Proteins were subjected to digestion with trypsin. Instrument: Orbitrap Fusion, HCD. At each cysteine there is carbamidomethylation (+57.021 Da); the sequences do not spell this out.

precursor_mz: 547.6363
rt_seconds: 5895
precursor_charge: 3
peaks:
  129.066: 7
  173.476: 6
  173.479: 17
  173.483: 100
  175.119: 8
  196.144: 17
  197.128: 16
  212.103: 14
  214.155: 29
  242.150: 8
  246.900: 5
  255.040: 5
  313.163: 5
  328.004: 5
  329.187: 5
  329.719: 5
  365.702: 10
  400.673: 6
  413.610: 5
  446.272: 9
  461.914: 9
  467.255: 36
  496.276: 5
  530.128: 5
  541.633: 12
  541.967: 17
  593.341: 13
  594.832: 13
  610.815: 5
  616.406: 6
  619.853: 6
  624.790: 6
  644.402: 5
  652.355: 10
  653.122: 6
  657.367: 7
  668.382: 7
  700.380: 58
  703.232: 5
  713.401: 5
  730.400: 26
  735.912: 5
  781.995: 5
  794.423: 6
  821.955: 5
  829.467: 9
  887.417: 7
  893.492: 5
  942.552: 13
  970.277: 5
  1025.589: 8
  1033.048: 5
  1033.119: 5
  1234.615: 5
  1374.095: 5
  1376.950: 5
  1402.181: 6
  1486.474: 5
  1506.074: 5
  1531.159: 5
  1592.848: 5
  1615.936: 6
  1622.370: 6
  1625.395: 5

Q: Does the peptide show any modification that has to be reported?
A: Yes. Modification entry: oxidation on M6.

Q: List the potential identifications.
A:
* QLPNVM(+15.99)LVHFSALR: 99%

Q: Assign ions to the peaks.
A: 175.119 (y1), 214.155 (a2), 242.150 (b2), 365.702 (y6++), 446.272 (y4), 467.255 (y12+++), 541.633 (precursor-H2O+++), 541.967 (precursor-H2O+++ 13C), 593.341 (y5), 594.832 (y10++), 668.382 (y12-CH4SO++), 700.380 (y12++), 730.400 (y6), 794.423 (b7-H2O), 829.467 (y7), 893.492 (b8-H2O), 942.552 (y8), 1025.589 (y9-CH4SO)